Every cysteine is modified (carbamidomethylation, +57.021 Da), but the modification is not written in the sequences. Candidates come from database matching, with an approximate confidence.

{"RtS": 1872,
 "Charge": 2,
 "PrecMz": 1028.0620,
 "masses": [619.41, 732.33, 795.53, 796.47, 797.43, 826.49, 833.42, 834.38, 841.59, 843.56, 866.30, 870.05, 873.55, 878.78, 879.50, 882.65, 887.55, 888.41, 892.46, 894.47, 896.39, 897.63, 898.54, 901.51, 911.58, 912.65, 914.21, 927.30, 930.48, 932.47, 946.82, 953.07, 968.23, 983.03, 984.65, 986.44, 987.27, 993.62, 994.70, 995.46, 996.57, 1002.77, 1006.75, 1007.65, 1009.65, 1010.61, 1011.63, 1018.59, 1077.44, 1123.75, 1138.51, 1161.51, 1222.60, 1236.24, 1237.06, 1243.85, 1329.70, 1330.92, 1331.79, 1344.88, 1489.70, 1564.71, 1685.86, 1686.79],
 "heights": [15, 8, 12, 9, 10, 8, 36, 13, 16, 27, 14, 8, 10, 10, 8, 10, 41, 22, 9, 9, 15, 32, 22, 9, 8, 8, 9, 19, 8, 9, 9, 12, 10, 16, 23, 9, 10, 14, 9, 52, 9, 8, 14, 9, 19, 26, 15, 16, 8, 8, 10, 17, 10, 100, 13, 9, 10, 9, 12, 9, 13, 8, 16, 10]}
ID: AGVAAPVTQVTQVTLQSTQR
Confidence: 99%
Close rivals: none close
Modifications: none | Error: -1.2 ppm | Protein match: Plectin (PLEC, A0A9L0RSR0) | Protein positions: 724-743 | Organism: Equus caballus | Measured neutral mass: 2054.109 Da | Residues whose order the peaks leave open: A1-A5, P6-V7, T8-V10, L15-Q16, S17-R20
Peak annotations: 995.46 b11 | 833.42 y7 | 843.56 y15++ | 1161.51 y10 | 1685.86 y15 | 1489.70 y13 | 834.38 y7 iso1 | 1686.79 y15 iso1 | 1222.60 b13 | 932.47 y8 | 894.47 b10 | 996.57 b11 iso1 | 1564.71 b16 | 732.33 y6

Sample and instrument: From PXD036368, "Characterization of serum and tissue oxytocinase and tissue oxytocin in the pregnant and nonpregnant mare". The sample originates from Equus caballus. The protease here was trypsin. Acquisition was done on Orbitrap Fusion. Low-resolution MS/MS; allow 0.5 m/z on fragment masses.